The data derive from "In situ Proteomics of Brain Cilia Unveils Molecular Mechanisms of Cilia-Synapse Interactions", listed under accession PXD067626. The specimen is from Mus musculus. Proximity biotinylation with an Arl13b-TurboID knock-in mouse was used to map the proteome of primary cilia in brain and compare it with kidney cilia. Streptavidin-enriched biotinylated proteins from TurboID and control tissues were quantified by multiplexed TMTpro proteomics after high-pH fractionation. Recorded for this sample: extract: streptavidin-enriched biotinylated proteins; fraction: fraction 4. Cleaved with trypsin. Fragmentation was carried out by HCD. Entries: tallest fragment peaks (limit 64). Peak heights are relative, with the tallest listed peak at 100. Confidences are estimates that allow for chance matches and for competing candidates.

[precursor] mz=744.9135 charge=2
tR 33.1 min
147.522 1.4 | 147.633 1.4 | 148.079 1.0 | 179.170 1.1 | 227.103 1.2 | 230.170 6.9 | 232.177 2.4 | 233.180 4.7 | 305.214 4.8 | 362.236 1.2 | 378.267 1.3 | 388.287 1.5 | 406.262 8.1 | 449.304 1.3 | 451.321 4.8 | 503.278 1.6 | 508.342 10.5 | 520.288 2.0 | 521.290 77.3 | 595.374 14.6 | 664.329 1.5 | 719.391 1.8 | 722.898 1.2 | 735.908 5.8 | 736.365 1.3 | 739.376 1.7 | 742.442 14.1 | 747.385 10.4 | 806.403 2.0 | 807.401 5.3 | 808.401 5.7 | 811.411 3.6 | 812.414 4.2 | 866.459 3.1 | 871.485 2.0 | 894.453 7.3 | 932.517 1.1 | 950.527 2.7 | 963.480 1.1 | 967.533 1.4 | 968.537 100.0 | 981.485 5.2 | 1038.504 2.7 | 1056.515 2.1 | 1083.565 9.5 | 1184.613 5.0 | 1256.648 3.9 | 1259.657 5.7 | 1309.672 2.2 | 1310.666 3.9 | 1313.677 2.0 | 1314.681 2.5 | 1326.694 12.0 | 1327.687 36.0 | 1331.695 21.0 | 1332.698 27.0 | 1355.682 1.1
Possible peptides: {"[+304.2071]-TDPEFSGK[+304.2071]": "99%"}
PTMs: a TMTpro tag on the N-terminus and a TMTpro tag on K8
Molecular formula: C54[13C]14H107N11[15N]4O21
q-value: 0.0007
Protein: G protein-regulated inducer of neurite outgrowth 1 (Gprin1, Q3UNH4)
Residues the ladder does not order: none
Ion assignments:
147.522 1.4 = unassigned | 147.633 1.4 = unassigned | 148.079 1.0 = unassigned | 179.170 1.1 = unassigned | 227.103 1.2 = PE internal | 230.170 6.9 = unassigned | 232.177 2.4 = unassigned | 233.180 4.7 = unassigned | 305.214 4.8 = cleaved tag | 362.236 1.2 = unassigned | 378.267 1.3 = a1 | 388.287 1.5 = unassigned | 406.262 8.1 = b1 | 449.304 1.3 = unassigned | 451.321 4.8 = y1 | 503.278 1.6 = b2-H2O | 508.342 10.5 = y2 | 520.288 2.0 = unassigned | 521.290 77.3 = b2 | 595.374 14.6 = y3 | 664.329 1.5 = unassigned | 719.391 1.8 = a4 | 722.898 1.2 = unassigned | 735.908 5.8 = parent-H2O^2 | 736.365 1.3 = unassigned | 739.376 1.7 = unassigned | 742.442 14.1 = y4 | 747.385 10.4 = b4 | 806.403 2.0 = unassigned | 807.401 5.3 = unassigned | 808.401 5.7 = unassigned | 811.411 3.6 = unassigned | 812.414 4.2 = unassigned | 866.459 3.1 = a5 | 871.485 2.0 = y5 | 894.453 7.3 = b5 | 932.517 1.1 = unassigned | 950.527 2.7 = y6-H2O | 963.480 1.1 = b6-H2O | 967.533 1.4 = unassigned | 968.537 100.0 = y6 | 981.485 5.2 = b6 | 1038.504 2.7 = b7 | 1056.515 2.1 = unassigned | 1083.565 9.5 = y7 | 1184.613 5.0 = unassigned | 1256.648 3.9 = unassigned | 1259.657 5.7 = unassigned | 1309.672 2.2 = unassigned | 1310.666 3.9 = unassigned | 1313.677 2.0 = unassigned | 1314.681 2.5 = unassigned | 1326.694 12.0 = unassigned | 1327.687 36.0 = unassigned | 1331.695 21.0 = unassigned | 1332.698 27.0 = unassigned | 1355.682 1.1 = unassigned